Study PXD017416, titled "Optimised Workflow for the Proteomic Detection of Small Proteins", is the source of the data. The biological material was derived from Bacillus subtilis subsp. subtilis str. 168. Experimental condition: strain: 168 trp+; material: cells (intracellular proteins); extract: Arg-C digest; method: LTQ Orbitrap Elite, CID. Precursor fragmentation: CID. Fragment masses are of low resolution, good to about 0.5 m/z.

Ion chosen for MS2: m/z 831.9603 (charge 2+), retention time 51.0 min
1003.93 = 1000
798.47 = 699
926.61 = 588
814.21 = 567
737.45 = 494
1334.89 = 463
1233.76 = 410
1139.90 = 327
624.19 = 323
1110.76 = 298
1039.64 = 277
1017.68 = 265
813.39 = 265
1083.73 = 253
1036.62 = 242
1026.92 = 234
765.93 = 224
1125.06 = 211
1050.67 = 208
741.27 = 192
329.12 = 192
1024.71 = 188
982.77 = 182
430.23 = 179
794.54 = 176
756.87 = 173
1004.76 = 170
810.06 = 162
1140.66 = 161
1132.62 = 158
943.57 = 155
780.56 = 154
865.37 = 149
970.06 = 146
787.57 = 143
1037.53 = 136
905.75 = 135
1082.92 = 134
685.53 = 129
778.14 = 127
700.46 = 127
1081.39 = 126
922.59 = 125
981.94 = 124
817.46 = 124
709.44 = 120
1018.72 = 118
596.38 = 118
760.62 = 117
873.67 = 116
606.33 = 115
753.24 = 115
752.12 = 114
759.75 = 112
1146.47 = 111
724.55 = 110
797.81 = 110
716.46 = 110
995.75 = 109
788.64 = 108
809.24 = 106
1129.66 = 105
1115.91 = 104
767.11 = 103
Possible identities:
  EYFIAIKGPLTTPVGG (0.99)
Formula: C79H123N17O22
Precursor error: +1.9 ppm
Share of listed intensity explained: 36%
Bond coverage: 8 of 15
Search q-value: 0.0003
Protein match: Isocitrate dehydrogenase [NADP] (icd, P39126)
Organism: Bacillus subtilis
Precursor neutral mass: 1661.906 Da
Specificity: one end was not made by the enzyme
Matched peaks: 329.12 [y(4)], 430.23 [y(5)], 741.27 [y(8)], 798.47 [y(9)], 926.61 [y(10)], 1039.64 [y(11)], 1110.76 [y(12)], 624.19 [b(5)], 737.45 [b(6)], 865.37 [b(7)], 922.59 [b(8)], 1132.62 [b(10)], 1233.76 [b(11)], 1334.89 [b(12)], 606.33 [b(5)-H2O], 596.38 [a(5)], 709.44 [a(6)]